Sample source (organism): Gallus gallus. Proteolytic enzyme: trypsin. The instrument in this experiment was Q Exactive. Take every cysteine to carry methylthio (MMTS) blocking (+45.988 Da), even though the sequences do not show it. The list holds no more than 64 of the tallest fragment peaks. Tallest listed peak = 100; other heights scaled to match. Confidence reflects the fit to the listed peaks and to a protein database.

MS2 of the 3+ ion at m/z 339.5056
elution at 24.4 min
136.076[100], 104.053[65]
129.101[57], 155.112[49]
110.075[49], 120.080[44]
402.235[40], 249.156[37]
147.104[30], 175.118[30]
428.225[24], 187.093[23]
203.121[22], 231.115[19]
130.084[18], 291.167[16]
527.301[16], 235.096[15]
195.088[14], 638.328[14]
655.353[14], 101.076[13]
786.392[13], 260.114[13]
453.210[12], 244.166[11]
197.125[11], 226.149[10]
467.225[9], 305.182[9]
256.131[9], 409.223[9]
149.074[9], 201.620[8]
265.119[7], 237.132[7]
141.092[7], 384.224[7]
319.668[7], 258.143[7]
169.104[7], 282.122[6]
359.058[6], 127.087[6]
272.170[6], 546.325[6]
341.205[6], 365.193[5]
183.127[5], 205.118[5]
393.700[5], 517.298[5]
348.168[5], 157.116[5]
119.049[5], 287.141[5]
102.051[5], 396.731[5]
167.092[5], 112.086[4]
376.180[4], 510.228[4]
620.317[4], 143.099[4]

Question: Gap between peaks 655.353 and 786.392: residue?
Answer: A residue mass of 131.040, that of methionine (M), matches the observed gap of 131.039.

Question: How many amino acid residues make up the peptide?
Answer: The peptide is 9 residues long.

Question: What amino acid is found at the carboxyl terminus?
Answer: Lysine [K].

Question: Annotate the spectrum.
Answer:
291.167	y3+ +GSK
428.225	y4+ +H
655.353	y6+ +QV
786.392	y7+ +M
393.700	y7++
231.115	b2+ +VM
129.101	y1-H2O+
130.084	y1-NH3+
638.328	y6-NH3+
319.668	y6-NH3++
203.121	a2+
282.122	internal HGS
365.193	internal QVH
104.053	immonium M

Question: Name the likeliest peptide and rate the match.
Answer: VMMQVHGSK
ID confidence: very strong, 99%
Next best: -

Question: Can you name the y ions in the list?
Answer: y3, y4, y6 and y7.